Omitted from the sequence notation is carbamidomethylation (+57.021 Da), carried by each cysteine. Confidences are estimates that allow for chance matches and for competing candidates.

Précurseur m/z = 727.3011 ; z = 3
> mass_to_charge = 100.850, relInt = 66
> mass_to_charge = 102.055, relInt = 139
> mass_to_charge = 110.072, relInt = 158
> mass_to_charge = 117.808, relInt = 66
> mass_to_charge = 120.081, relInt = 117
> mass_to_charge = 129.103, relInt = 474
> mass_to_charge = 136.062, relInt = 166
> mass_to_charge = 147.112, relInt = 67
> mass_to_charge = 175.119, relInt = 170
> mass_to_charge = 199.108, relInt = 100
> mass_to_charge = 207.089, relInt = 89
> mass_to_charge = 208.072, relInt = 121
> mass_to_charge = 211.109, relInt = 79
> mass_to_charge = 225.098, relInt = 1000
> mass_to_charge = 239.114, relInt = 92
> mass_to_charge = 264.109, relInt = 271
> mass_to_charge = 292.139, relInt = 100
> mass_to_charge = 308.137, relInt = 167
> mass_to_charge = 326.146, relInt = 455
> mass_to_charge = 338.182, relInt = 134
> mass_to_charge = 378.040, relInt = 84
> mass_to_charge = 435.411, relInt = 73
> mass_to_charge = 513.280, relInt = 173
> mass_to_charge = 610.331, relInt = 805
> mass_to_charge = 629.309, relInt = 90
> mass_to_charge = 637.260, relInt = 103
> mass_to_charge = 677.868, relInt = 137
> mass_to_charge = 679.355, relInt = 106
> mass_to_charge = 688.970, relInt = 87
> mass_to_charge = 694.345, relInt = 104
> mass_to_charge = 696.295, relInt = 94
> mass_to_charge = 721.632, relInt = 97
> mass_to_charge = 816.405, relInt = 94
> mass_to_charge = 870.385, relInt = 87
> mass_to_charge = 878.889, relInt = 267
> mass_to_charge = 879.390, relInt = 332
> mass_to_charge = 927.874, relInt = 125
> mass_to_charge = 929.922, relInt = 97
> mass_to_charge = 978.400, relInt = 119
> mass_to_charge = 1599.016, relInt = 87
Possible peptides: no confident match

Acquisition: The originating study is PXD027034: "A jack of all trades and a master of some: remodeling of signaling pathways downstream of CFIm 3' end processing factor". Sample: Homo sapiens. Sample details: material: cultured cells (cell line). Run on Q Exactive HF.